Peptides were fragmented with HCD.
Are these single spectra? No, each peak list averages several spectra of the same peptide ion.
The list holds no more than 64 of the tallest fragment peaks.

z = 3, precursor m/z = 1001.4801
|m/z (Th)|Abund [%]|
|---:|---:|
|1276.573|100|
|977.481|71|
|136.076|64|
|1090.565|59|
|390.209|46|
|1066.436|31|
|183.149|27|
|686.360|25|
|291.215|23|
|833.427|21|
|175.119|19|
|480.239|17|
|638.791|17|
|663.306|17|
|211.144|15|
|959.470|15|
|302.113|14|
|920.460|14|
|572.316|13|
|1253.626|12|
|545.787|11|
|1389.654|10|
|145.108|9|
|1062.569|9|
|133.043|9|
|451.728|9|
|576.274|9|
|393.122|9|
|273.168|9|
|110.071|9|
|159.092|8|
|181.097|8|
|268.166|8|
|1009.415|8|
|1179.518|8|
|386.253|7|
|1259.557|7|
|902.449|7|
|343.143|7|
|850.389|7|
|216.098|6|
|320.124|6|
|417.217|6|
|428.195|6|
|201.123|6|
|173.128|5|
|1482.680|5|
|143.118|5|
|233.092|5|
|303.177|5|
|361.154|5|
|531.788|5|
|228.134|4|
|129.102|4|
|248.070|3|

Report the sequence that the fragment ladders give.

The 3+ precursor ion, m/z 1001.4801, has neutral mass 3001.418 Da.

y series, read from the C-terminus, beginning at water plus a proton (19.018):
y1 175.119: +156.101 = R
y2 303.177: +128.058 = Q
y3 390.209: +87.032 = S
y(n) 576.274: +186.065 = a gap, perhaps W, or A + D, or E + G
y(n) 663.306: +87.032 = S
y(n) 1009.415: +346.109 = a gap of unknown composition
y(n) 1066.436: +57.021 = G
y(n) 1179.518: +113.082 = L/I
y(n) 1276.573: +97.055 = P
y(n) 1389.654: +113.081 = L/I
Delta mass, final y ion to intact peptide (MH+): 1612.77 = a gap of unknown composition

For the b series, read from the N-terminus and start from a proton (1.007):
b1 273.168: +272.161 = Q with the terminal +144.10
b2 386.253: +113.085 = L/I
b(n) 572.316: +186.063 = a gap, perhaps W, or A + D, or E + G
b(n) 686.360: +114.044 = N
b(n) 833.427: +147.067 = F
b(n) 920.460: +87.033 = S
b(n) 977.481: +57.021 = G
b(n) 1090.565: +113.084 = L/I
b(n) 1253.626: +163.061 = Y

Joining the ladders at b 1253.626 and y 1389.654: 360.15 = a gap of unknown composition

These steps get as far as (itraq4)-QL[186.063 Da]NFSGLY[360.15 Da]LPLG[346.109 Da]S[186.065 Da]SQR, leaving the gaps open. Any L could be I.

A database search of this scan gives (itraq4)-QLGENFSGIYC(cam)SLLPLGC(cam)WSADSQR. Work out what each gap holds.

GE accounts for the 186.063 gap (calc. 186.064).
C(cam)SL accounts for the 360.15 gap (calc. 360.147).
C(cam)W accounts for the 346.109 gap (calc. 346.110).
AD accounts for the 186.065 gap (calc. 186.064).
Whole peptide: calculated 3001.418 Da, measured 3001.418.

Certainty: very high, 99%
Ions assigned: imm C(cam) at 133.04; imm Y at 136.08; intact tag at 145.11; imm W at 159.09; int(SL-CO) at 173.13; y1 at 175.12; int(LP-CO) at 183.15; int(SL) at 201.12; int(LP) at 211.14; int(SQ) at 216.10; int(C(cam)S) at 248.07; int(PLG) at 268.17; b1 at 273.17; y2 at 303.18; int(C(cam)SL-H2O) at 343.14; int(C(cam)SL) at 361.15; b2 at 386.25; y3 at 390.21; int(PLGC(cam)) at 428.20; b4 at 572.32; y5 at 576.27; y11^2 at 638.79; y6 at 663.31; b5 at 686.36; b6 at 833.43; b7-H2O at 902.45; b7 at 920.46; b8-H2O at 959.47; b8 at 977.48; y8 at 1009.42; a9 at 1062.57; y9 at 1066.44; b9 at 1090.57; y10 at 1179.52; b10 at 1253.63; y11-NH3 at 1259.56; y11 at 1276.57; y12 at 1389.65; b12-H2O at 1482.68